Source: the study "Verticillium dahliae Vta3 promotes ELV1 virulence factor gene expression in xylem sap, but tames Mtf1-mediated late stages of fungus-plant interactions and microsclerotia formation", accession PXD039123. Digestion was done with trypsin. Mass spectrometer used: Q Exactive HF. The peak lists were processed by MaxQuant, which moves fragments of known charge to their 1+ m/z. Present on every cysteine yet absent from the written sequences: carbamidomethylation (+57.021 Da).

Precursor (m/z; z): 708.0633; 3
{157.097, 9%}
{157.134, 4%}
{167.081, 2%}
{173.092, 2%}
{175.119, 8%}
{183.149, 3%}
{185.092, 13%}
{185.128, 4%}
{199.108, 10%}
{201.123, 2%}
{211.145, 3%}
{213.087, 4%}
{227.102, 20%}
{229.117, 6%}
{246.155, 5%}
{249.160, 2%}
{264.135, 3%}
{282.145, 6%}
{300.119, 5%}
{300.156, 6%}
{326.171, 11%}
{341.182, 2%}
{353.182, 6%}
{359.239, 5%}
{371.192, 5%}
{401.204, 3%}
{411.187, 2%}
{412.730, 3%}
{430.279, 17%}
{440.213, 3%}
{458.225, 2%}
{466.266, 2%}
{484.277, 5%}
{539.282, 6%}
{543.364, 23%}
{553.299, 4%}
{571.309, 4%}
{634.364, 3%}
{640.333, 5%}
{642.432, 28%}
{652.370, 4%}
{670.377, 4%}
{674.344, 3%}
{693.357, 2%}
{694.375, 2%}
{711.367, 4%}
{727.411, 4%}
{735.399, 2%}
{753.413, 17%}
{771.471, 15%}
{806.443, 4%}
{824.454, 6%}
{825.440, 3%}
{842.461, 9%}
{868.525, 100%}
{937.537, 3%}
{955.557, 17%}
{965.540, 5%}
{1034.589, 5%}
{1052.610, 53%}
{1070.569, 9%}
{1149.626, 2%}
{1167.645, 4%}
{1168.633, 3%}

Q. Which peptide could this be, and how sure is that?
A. LPTTASVTAIDPSPEVLAIAR
Assignment confidence: confident
Lower-ranked matches: none found

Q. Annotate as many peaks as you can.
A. {"157.097": "internal PS-CO", "157.134": "internal AI-CO", "167.081": "internal PS-H2O", "173.092": "internal TA", "175.119": "y1", "183.149": "a2", "185.092": "internal PS", "185.128": "internal AI", "199.108": "internal PT", "201.123": "internal VT", "211.145": "b2", "213.087": "internal DP", "227.102": "internal PE", "229.117": "internal ID", "246.155": "y2", "264.135": "internal PSP-H2O", "282.145": "internal PSP", "300.119": "internal DPS", "300.156": "internal PTT", "326.171": "internal IDP", "359.239": "y3", "371.192": "internal PTTA", "401.204": "internal TAID", "411.187": "internal PSPE", "430.279": "y4", "458.225": "internal PTTAS", "466.266": "b5-H2O", "484.277": "b5", "543.364": "y5", "553.299": "b6-H2O", "571.309": "b6", "642.432": "y6", "652.370": "b7-H2O", "670.377": "b7", "753.413": "b8-H2O", "771.471": "y7", "824.454": "b9-H2O", "842.461": "b9", "868.525": "y8", "937.537": "b10-H2O", "955.557": "b10", "1034.589": "y10-H2O", "1052.610": "y10", "1070.569": "b11", "1149.626": "b12-H2O", "1167.645": "b12"}

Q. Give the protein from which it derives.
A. Ubiquinone biosynthesis O-methyltransferase, mitochondrial (COQ3, A0A2J8DR02), residues 121 to 141.

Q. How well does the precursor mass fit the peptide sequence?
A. Error in ppm: 0.0 (calculated m/z 708.0633).